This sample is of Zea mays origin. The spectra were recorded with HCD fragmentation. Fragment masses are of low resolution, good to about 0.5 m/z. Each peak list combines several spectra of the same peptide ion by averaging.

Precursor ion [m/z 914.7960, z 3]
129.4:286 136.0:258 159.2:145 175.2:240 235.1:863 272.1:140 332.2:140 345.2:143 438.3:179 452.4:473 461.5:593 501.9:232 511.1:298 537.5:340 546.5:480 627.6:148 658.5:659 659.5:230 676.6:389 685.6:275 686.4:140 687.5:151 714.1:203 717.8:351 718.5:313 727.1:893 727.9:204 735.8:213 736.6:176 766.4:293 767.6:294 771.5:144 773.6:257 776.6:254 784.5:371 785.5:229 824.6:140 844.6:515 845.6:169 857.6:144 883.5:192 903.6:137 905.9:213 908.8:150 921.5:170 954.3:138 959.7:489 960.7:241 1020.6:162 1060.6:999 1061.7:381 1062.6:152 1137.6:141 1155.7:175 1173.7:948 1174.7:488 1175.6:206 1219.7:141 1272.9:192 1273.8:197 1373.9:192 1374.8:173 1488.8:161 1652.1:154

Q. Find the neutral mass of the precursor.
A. Result 2741.366 Da; calc: (m/z − 1.00728) × 3.

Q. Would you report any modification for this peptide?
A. No.

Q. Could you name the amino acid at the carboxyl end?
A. R = arginine.

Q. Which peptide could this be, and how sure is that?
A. HPGLESYHVAYDTVLTDADSLLGLR 99%

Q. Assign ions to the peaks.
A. y1 = 175.2, b2 = 235.1, y3 = 345.2, b8++ = 461.5, b9++ = 511.1, b10++ = 546.5, y6 = 658.5, y6 M+1 = 659.5, b12-H2O++ = 676.6, b12++ = 685.6, y13++ = 687.5, b13-H2O++ = 727.1, b7-H2O = 766.4, y7 = 773.6, b14-H2O++ = 776.6, b7 = 784.5, y8 = 844.6, y8 M+1 = 845.6, b16-H2O++ = 883.5, b8 = 921.5, y9 = 959.7, y9 M+1 = 960.7, b9 = 1020.6, y10 = 1060.6, y11-H2O = 1155.7, y11 = 1173.7, y11 M+1 = 1174.7, y12 = 1272.9, y13 = 1373.9, y13 M+1 = 1374.8, y14 = 1488.8

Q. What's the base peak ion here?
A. The annotation at m/z 1060.6 is y10, which stands for the last 10 residues (TDADSLLGLR), charge 1+.